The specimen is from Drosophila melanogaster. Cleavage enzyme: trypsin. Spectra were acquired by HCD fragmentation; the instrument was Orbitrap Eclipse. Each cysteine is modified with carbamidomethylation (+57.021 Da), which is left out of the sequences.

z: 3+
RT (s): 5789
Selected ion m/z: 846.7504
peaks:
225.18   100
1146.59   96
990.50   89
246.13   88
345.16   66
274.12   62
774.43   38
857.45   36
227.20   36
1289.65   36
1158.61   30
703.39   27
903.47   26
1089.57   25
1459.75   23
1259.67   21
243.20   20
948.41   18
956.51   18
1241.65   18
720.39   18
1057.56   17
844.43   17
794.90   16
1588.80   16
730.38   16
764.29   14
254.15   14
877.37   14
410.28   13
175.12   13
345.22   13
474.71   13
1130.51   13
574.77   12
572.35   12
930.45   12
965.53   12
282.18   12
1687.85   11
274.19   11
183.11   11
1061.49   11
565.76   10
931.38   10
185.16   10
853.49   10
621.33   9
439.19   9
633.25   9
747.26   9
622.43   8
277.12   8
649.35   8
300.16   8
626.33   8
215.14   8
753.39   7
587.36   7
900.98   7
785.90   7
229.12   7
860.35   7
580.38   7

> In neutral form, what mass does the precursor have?
2537.229 Da; that is (m/z − 1.00728) times 3.

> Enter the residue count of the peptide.
Residues: 23.

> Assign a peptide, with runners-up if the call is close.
{"LCNNMMLAISMIGVSEAMNLAVR": "99%"}

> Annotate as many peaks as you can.
175.12 y1, 246.13 a2, 274.12 b2, 274.19 y2, 345.22 y3, 572.35 y5, 633.25 b5, 703.39 y6, 747.26 b6-NH3, 764.29 b6, 774.43 y7, 860.35 b7-NH3, 877.37 b7, 903.47 y8, 931.38 b8-NH3, 948.41 b8, 990.50 y9, 1061.49 b9, 1089.57 y10, 1130.51 b10-H2O, 1146.59 y11, 1259.67 y12

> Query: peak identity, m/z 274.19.
Ion y2 is the peak at m/z 274.19: the last 2 residues (VR), charge 1+.